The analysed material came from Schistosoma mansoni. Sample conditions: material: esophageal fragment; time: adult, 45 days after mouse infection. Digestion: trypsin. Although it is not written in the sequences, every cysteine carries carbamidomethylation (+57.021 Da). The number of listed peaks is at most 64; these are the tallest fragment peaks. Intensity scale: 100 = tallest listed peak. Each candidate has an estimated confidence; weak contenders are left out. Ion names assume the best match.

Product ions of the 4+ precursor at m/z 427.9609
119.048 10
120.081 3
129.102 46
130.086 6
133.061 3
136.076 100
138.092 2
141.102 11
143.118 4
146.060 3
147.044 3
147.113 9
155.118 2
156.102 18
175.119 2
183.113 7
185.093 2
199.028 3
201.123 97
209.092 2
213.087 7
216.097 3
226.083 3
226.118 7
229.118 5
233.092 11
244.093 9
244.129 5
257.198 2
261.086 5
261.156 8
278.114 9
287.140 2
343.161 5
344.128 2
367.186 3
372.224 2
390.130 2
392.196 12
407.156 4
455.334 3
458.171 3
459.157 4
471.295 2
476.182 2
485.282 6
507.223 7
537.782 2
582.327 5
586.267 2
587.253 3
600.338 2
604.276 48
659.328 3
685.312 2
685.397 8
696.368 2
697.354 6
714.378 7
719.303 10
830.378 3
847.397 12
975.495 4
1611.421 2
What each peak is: 147.11 is y1, 261.16 is y2, 392.20 is y3, 507.22 is y4, 604.28 is y5, 719.30 is y6, 847.40 is y7, 975.50 is y8, 537.78 is y9(2+), 229.12 is b2, 129.10 is y1-H2O, 130.09 is y1-NH3, 244.13 is y2-NH3, 586.27 is y5-H2O, 587.25 is y5-NH3, 830.38 is y7-NH3, 201.12 is a2, 185.09 is int. DP-CO, 213.09 is int. DP, 216.10 is int. NE-CO, 226.08 is int. NE-H2O, 244.09 is int. NE, 257.20 is int. KK, 278.11 is int. YN, 343.16 is int. NEV, 344.13 is int. PDM, 372.22 is int. KKD, 407.16 is int. YNE, 458.17 is int. PDMN, 459.16 is int. DPDM, 471.30 is int. VKKD, 136.08 is imm Y
Suggested sequence: DIYNEVKKDPDMNK (99%)
Modifications: none | Chemical formula: C73H117N19O26S | Precursor mass error: +0.4 ppm | Backbone bonds with an ion: 10 of 13 | Species: Schistosoma mansoni